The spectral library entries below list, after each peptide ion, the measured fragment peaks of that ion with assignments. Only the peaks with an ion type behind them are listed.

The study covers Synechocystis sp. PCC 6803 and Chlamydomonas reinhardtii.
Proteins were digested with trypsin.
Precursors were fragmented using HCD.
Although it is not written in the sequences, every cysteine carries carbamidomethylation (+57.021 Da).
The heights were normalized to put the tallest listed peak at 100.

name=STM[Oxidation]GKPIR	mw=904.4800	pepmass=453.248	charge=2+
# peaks
161.092:33 <a2>
171.076:14 <b2-H2O>
175.119:32 <y1>
189.087:27 <b2>
327.208:58 <y6-CH4SO 2+>
359.207:56 <y6 2+>
377.731:22 <y7-CH4SO 2+>
385.256:89 <y3>
409.731:22 <y7 2+>
421.247:100 <p-CH4SO 2+>
513.351:18 <y4>
570.372:81 <y5>
653.408:61 <y6-CH4SO>
717.407:22 <y6>
END
Certainty: 99%

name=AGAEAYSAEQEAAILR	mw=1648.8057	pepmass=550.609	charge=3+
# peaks
129.066:52 <b2>
175.119:46 <y1>
258.107:53 <internal EQ>
288.204:28 <y2>
329.145:33 <b4>
401.290:35 <y3>
472.325:74 <y4>
543.358:85 <y5>
672.402:100 <y6>
783.433:38 <y7-NH3>
800.459:47 <y7>
END
Certainty: 99%

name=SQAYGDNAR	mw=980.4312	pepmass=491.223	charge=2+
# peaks
136.076:26 <Y immonium>
175.119:44 <y1>
198.087:7 <b2-H2O>
216.098:12 <b2>
269.125:15 <b3-H2O>
287.135:9 <b3>
515.220:21 <y5-NH3>
532.247:100 <y5>
695.308:100 <y6>
END
Certainty: 95%

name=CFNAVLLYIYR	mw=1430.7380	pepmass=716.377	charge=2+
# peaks
133.043:34 <a1>
280.111:76 <a2>
308.106:28 <b2>
422.151:40 <b3>
493.184:25 <b4>
614.327:20 <y4>
727.413:61 <y5>
840.490:100 <y6>
939.564:56 <y7>
1010.598:48 <y8>
1124.644:88 <y9>
END
Certainty: 99%

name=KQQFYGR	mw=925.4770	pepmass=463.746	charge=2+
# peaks
158.092:9 <y1-NH3>
239.149:12 <b2-H2O>
240.134:10 <b2-NH3>
378.177:9 <y3-NH3>
395.204:14 <y3>
542.271:21 <y4>
653.303:8 <y5-NH3>
670.328:93 <y5>
781.361:30 <y6-NH3>
798.387:100 <y6>
END
Certainty: 99%